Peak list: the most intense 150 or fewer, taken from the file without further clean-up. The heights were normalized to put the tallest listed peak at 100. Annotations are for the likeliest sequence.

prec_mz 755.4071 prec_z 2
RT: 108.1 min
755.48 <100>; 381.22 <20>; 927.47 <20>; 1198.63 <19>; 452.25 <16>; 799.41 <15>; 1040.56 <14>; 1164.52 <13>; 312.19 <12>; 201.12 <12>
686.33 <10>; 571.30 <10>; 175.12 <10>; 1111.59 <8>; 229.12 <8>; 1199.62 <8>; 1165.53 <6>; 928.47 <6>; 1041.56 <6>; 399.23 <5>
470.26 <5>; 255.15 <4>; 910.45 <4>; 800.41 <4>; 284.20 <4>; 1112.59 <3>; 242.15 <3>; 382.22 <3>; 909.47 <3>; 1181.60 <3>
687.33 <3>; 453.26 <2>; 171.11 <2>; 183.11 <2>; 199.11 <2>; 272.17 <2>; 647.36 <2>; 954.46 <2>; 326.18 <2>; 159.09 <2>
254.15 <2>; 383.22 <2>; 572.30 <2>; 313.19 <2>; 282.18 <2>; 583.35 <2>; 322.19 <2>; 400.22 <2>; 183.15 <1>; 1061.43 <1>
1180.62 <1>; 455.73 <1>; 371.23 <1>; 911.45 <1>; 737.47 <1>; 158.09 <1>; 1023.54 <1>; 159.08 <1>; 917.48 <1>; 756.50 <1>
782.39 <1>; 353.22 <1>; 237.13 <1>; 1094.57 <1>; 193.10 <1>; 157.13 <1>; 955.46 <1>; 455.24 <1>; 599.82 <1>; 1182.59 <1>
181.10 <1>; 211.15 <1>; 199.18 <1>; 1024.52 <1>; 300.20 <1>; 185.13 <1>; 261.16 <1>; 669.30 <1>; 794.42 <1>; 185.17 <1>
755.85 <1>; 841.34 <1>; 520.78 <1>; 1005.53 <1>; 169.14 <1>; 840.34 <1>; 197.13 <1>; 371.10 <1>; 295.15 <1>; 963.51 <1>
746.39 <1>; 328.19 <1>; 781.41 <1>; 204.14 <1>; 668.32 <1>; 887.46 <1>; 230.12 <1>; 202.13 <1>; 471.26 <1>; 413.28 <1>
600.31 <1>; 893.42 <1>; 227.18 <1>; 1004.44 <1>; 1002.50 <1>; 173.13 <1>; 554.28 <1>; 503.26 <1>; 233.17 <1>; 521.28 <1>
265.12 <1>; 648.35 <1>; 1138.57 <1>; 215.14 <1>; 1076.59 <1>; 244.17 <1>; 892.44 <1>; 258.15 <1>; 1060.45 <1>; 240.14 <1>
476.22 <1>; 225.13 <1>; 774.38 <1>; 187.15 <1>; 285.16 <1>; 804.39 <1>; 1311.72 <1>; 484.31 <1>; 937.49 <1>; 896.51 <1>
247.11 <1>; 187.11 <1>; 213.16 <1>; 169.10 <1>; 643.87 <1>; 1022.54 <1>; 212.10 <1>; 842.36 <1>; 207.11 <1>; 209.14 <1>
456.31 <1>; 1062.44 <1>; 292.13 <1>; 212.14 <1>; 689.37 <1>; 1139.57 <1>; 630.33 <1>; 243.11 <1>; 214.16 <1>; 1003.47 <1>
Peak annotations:
internal-AL-CO	157.13
y1-NH3	158.09
internal-SA	159.08
a2	171.11
internal-IS-CO	173.13
y1	175.12
b2-H2O	181.10
internal-IS-H2O	183.11
internal-AL	185.13
b2	199.11
internal-LI-CO	199.18
internal-IS	201.12
internal-IS M+1	202.13
internal-LQ-CO	214.16
internal-LI	227.18
internal-LD	229.12
internal-LD M+1	230.12
internal-LQ	242.15
a3	284.20
b3	312.19
a4	371.23
b4-H2O	381.22
b4-H2O M+1	382.22
b4	399.23
internal-SALQ	400.22
b5-H2O	452.25
b5-H2O M+1	453.26
y8-H2O++	455.24
y8-NH3++	455.73
b5	470.26
b5 M+1	471.26
y9++	520.78
y5-NH3	554.28
y5	571.30
y5 M+1	572.30
b6	583.35
y11++	599.82
y11++ M+1	600.31
y12-H2O++	647.36
y6-H2O	668.32
y6-NH3	669.30
y6	686.33
y6 M+1	687.33
y7-H2O	781.41
y7-NH3	782.39
y7	799.41
y7 M+1	800.41
y8-H2O	909.47
y8-NH3	910.45
y8-NH3 M+1	911.45
y8	927.47
y8 M+1	928.47
b10-NH3	1023.54
y10-NH3	1094.57
y10	1111.59
y10 M+1	1112.59
b12-H2O	1180.62
y12	1311.72
Rank 1: [+27.9949]-GLISALQLDTSAHR (highly likely, 90%)
PTMs: formylation on the N-terminus
Chemical formula: C64H108N20O22
Precursor mass error: +3.3 ppm
Share of listed intensity explained: 48%
Cleavages seen: 9 of 13
Measured neutral mass: 1508.800 Da

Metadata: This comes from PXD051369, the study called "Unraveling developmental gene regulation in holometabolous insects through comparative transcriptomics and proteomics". Organism of origin: Bombyx mori. Digestion was done with trypsin. Fragment spectra were generated by HCD and measured on Orbitrap Exploris 480.